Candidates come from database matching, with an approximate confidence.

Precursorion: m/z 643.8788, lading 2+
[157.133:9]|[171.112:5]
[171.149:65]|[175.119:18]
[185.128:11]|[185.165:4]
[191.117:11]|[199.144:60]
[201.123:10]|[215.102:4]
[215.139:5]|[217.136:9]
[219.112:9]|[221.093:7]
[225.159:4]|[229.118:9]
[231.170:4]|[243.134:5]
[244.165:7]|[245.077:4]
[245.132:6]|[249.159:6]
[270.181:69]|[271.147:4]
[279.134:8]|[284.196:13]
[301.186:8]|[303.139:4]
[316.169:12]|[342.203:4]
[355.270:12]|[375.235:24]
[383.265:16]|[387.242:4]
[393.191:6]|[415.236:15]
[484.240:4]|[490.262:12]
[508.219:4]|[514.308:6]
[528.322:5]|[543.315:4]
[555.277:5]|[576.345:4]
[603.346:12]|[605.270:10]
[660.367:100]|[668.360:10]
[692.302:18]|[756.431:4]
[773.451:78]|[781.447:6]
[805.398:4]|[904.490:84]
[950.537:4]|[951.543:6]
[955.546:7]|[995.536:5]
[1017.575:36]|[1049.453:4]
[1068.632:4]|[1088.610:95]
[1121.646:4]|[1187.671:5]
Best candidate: VVALMLGLDSIR [0.99]
PTMs: none
Chemical formula: C57H103N15O16S
Calculated mass: 1285.7428 Da
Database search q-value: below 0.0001
Protein match: Aspartate--tRNA(Asp/Asn) ligase (aspS, O67589)
Location: 556-567
Assignments:
157.133: AL-CO internal
171.112: VA internal
171.149: a2
175.119: y1
185.128: AL internal
199.144: b2
201.123: SI internal
217.136: LM-CO internal
229.118: LD internal
245.132: LM internal
270.181: b3
284.196: VAL internal
316.169: ALM internal
355.270: a4
375.235: y3
383.265: b4
415.236: VALM internal
490.262: y4
514.308: b5
603.346: y5
660.367: y6
756.431: y7-NH3
773.451: y7
904.490: y8
1017.575: y9
1088.610: y10
1187.671: y11
Probable co-eluting peptide: LPSGELAIVDEISPDSMR (3+, m/z 643.66): y3 393.191, b5 484.240, y4 508.219, y5 605.270, b7 668.360, y6 692.302, b8 781.447, b10 995.536, y9 1049.453

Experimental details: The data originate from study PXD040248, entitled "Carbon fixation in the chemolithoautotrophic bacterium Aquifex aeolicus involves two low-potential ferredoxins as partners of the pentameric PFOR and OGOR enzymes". Species of origin: Aquifex aeolicus. Sample conditions: strain: VF5; material: cells; medium: SME mineral medium with thiosulfate under H2/CO2; time: late exponential phase; extract: total protein extract (5% SDS), S-Trap digestion. Protein cleavage by trypsin. Data were collected with HCD fragmentation on Q Exactive.